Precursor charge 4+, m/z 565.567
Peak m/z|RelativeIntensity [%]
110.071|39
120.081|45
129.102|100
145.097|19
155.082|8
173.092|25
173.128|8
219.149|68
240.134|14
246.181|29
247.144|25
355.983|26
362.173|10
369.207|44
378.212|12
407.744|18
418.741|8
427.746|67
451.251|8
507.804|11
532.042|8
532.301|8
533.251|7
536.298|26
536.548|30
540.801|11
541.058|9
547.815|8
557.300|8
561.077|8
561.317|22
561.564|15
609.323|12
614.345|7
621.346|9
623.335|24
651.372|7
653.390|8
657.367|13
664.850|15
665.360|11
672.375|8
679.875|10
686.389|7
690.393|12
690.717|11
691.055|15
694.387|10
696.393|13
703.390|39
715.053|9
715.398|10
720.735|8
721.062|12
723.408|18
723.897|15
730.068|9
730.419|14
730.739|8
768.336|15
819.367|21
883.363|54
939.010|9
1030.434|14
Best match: ATEKKQKSILYDERSVHKV
How sure: 0.99
Modified residues: none
Formula: C99H167N29O31
Monoisotopic mass: 2258.2383 Da
Matched intensity: 32%
Bonds covered: 9 of 18
Protein: Proteasome subunit alpha type-2 (PSMA2, P25787)
Protein positions: 47-65
Annotated peaks: imm(H) = 110.07; a2 = 145.10; b2-H2O = 155.08; b2 = 173.09; y2 = 246.18; b7^2 = 407.74; y7-H2O^2 = 418.74; y7^2 = 427.75; b9^2 = 507.80; precursor-NH3^4 = 561.32; precursor-NH3^4+i = 561.56; y10^2 = 623.34; y11^2 = 679.88; b6 = 686.39; b12-H2O^2 = 694.39; y17^3 = 696.39; b12^2 = 703.39; y18^3 = 730.07; b16^2 = 939.01

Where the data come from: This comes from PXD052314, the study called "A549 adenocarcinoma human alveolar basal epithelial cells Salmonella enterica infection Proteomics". The study covers Escherichia coli and Homo sapiens. Conditions of this sample: strain: A549; material: cells. Sample preparation did not include digestion with a protease. Tandem mass spectra were obtained on Orbitrap Exploris 480 by means of HCD fragmentation.